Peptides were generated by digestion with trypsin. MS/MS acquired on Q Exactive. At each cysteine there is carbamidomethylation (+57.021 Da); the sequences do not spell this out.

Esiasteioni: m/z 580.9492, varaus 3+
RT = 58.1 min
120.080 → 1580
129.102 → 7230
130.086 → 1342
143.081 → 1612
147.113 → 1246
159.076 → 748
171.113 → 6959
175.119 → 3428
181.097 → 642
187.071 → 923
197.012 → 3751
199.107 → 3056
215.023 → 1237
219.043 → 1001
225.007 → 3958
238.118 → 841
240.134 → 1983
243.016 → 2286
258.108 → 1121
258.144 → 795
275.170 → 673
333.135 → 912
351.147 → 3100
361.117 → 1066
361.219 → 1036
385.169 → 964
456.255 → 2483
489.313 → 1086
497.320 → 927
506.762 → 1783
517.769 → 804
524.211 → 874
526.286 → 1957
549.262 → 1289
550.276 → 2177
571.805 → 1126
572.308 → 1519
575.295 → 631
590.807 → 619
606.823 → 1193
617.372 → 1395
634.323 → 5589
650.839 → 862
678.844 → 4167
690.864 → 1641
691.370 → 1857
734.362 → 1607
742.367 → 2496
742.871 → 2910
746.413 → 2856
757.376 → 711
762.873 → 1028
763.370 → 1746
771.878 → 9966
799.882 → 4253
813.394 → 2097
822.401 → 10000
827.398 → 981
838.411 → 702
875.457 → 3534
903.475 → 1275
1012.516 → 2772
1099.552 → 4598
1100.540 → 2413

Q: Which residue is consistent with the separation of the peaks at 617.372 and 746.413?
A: It works out to 129.041, which fits glutamate (E) (residue mass 129.043).

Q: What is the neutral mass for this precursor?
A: In daltons, 1739.826, from (m/z − 1.00728) × 3.

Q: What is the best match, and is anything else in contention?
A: PTGEGSISHEEQKSVR (90%)

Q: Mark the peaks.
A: y_1 = 175.119, y_3 = 361.219, y_4 = 489.313, y_5 = 617.372, y_6 = 746.413, y_7 = 875.457, y_8 = 1012.516, y_8++ = 506.762, y_9 = 1099.552, y_9++ = 550.276, y_10++ = 606.823, y_12++ = 678.844, y_14++ = 771.878, y_15++ = 822.401, b_2 = 199.107, b_4 = 385.169, y_13-H2O++ = 734.362, y_14-H2O++ = 762.873, y_14-NH3++ = 763.370, y_15-H2O++ = 813.394, b_2-H2O = 181.097, b_3-H2O = 238.118, a_2 = 171.113, int TG = 159.076, int GE = 187.071, int GSI-H2O = 240.134, int EQ = 258.108, int GSI = 258.144, int HEEQ = 524.211

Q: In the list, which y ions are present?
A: y1, y3, y4, y5, y6, y7, y8, y9, y10, y12, y14 and y15.

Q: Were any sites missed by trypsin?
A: 1 altogether: after K13.

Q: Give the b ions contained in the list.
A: b2 and b4.

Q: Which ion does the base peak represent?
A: At m/z 822.401: y_15++, corresponding to the last 15 residues (TGEGSISHEEQKSVR), charge 2+.